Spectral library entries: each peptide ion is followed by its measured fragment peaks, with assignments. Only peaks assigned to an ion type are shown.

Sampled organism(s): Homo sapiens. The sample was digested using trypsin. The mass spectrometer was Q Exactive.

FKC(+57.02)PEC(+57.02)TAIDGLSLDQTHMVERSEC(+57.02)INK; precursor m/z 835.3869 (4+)
• {387.13, 5%} [int. C(+57.02)PE]
• {436.20, 8%} [b3]
• {662.30, 4%} [b5]
• {906.45, 10%} [y7]
• {923.38, 8%} [b7]
• {976.40, 6%} [b8-H2O]
• {994.41, 33%} [b8]
• {1018.47, 4%} [y8-NH3]
• {1035.49, 13%} [y8]
• {1134.56, 19%} [y9]
• {1222.52, 5%} [b10]
• {1248.57, 6%} [y10-NH3]
• {1265.60, 25%} [y10]
• {1279.54, 13%} [b11]
• {1385.63, 5%} [y11-NH3]
• {1402.65, 33%} [y11]
• {1503.70, 23%} [y12]
• {1596.73, 5%} [b27²⁺]
• {1614.74, 15%} [y13-NH3]
• {1631.76, 27%} [y13]
• {1669.77, 7%} [precursor²⁺]
• {1729.77, 8%} [y14-NH3]
• {1746.79, 49%} [y14]
• {1818.82, 4%} [b16-NH3]
• {1859.87, 39%} [y15]
• {1929.88, 21%} [y16-NH3]
• {1946.90, 100%} [y16]
• {2059.99, 17%} [y17]
• {2099.00, 15%} [y18-H2O]
• {2117.01, 66%} [y18]
• {2214.01, 34%} [y19-H2O]
• {2232.04, 94%} [y19]
• {2327.10, 12%} [y20-H2O]
• {2345.12, 31%} [y20]
• {2416.16, 14%} [y21]
• {2517.19, 8%} [y22]
• {2659.21, 4%} [b23-NH3]
• {2677.25, 8%} [y23]
Posterior probability: 0.99

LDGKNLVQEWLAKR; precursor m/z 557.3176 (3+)
• {159.09, 4%} [imm W]
• {175.12, 5%} [y1]
• {200.14, 2%} [int. AK]
• {201.12, 2%} [a2]
• {228.13, 2%} [int. NL]
• {303.21, 3%} [y2]
• {357.22, 3%} [y3-NH3]
• {374.25, 14%} [y3]
• {413.25, 2%} [int. GKNL]
• {415.19, 2%} [int. DGKN]
• {487.33, 30%} [y4]
• {500.28, 3%} [a5]
• {511.25, 5%} [b5-NH3]
• {528.28, 11%} [b5]
• {613.37, 3%} [a6]
• {623.35, 6%} [b6-H2O]
• {641.36, 23%} [b6]
• {656.38, 3%} [y5-NH3]
• {673.41, 58%} [y5]
• {712.42, 4%} [y12-H2O²⁺]
• {740.43, 14%} [b7]
• {784.45, 2%} [y6-H2O]
• {802.46, 67%} [y6]
• {868.48, 5%} [b8]
• {912.50, 8%} [y7-H2O]
• {913.49, 33%} [y7-NH3]
• {930.52, 100%} [y7]
• {979.51, 5%} [b9-H2O]
• {997.52, 11%} [b9]
• {1012.56, 5%} [y8-NH3]
• {1029.58, 44%} [y8]
• {1142.67, 22%} [y9]
• {1239.68, 7%} [y10-NH3]
• {1256.71, 37%} [y10]
• {1384.80, 3%} [y11]
• {1441.83, 18%} [y12]
• {1539.83, 10%} [y13-NH3]
• {1556.86, 23%} [y13]
Posterior probability: 0.99